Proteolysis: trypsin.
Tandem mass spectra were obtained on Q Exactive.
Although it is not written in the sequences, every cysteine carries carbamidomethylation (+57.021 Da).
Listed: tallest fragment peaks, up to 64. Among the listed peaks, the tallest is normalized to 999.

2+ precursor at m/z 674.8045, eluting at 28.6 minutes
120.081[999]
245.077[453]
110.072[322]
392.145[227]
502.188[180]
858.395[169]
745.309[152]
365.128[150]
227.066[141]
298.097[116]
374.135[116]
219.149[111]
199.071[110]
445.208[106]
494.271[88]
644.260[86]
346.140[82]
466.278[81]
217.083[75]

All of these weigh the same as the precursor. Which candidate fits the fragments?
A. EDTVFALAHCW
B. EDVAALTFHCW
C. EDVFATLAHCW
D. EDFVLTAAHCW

D
Matching the b and y ions to the spectrum gives 3 for A, 3 for B, 4 for C and 7 for D.

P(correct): 99%
Explained peaks: 120.081 = immonium F; 245.077 = b2; 110.072 = immonium H; 392.145 = b3; 502.188 = y3; 858.395 = y7; 745.309 = y6; 365.128 = y2; 227.066 = b2-H2O; 298.097 = int(HC); 374.135 = b3-H2O; 644.260 = y5; 217.083 = a2